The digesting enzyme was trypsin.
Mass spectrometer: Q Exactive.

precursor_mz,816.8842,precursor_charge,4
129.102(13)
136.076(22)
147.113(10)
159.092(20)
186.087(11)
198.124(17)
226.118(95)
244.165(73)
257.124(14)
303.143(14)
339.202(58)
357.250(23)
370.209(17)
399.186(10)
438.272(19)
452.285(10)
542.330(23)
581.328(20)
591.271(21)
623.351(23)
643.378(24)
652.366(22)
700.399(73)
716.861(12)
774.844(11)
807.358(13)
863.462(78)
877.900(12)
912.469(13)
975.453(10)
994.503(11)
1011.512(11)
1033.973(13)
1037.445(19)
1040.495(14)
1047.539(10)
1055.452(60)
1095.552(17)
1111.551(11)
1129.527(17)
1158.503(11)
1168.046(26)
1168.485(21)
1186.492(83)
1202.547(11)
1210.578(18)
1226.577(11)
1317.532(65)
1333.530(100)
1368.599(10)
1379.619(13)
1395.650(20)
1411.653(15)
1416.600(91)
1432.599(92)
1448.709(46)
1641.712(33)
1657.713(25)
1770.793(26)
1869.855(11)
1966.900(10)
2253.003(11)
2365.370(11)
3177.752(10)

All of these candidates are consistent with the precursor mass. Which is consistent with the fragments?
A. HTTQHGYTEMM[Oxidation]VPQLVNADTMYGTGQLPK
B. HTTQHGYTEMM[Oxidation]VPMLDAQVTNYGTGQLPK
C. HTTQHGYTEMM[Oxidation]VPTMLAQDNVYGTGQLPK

It is A, HTTQHGYTEMM[Oxidation]VPQLVNADTMYGTGQLPK.

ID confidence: strong
Peak identities: 129.102 -> y1-H2O | 136.076 -> Imm-Y | 147.113 -> y1 | 186.087 -> internal NA | 198.124 -> internal PQ-CO | 226.118 -> internal PQ | 244.165 -> y2 | 303.143 -> b5²⁺ | 339.202 -> internal PQL | 357.250 -> y3 | 438.272 -> internal VPQL | 542.330 -> y5 | 623.351 -> internal PQLVNA | 643.378 -> y6 | 700.399 -> y7 | 807.358 -> b7-H2O | 863.462 -> y8 | 994.503 -> y9 | 1037.445 -> b9-H2O | 1055.452 -> b9 | 1095.552 -> y10 | 1158.503 -> a10 | 1168.485 -> b10-H2O | 1186.492 -> b10 | 1210.578 -> y11 | 1333.530 -> b11 | 1368.599 -> b12-CH4SO | 1395.650 -> y13 | 1432.599 -> b12 | 1657.713 -> b14 | 1770.793 -> b15 | 1869.855 -> b16 | 2253.003 -> b20-H2O